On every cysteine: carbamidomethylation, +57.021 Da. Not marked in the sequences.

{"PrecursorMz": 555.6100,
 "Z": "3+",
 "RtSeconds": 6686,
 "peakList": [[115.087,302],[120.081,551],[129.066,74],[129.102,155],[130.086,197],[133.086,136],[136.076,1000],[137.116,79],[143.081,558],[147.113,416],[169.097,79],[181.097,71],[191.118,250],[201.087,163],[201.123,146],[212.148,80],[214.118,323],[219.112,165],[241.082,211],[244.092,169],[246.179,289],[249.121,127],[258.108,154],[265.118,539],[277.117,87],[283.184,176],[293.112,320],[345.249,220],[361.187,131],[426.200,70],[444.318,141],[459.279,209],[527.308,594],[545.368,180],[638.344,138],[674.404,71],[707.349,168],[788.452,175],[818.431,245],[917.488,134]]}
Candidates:
- AAAFEEQENETVVVK selected as M+1	90%
Elemental formula: C72H114N18O27; Monoisotopic mass: 1662.8101 Da; Share of listed intensity explained: 41%; Cleavages seen: 11 of 14; Protein: Talin-1 (TLN1, Q9Y490); Taxon: Homo sapiens; Measured neutral mass: 1663.808 Da (M+1 peak); Residues whose order the peaks leave open: E5-Q7
Fragment annotation:
| m/z | ion |
|---|---|
| 147.11 | y1 |
| 246.18 | y2 |
| 345.25 | y3 |
| 444.32 | y4 |
| 545.37 | y5 |
| 674.40 | y6 |
| 788.45 | y7 |
| 917.49 | y8 |
| 143.08 | b2 |
| 214.12 | b3 |
| 361.19 | b4 |
| 129.10 | y1-H2O |
| 130.09 | y1-NH3 |
| 115.09 | a2 |
| 120.08 | imm F |

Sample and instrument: This one is from Homo sapiens. Recorded for this sample: material: eutopic endometrial stromal cells; method: SILAC spike-in standard, Q Exactive LC-MS/MS. The proteins were cleaved with trypsin. Fragmented by HCD.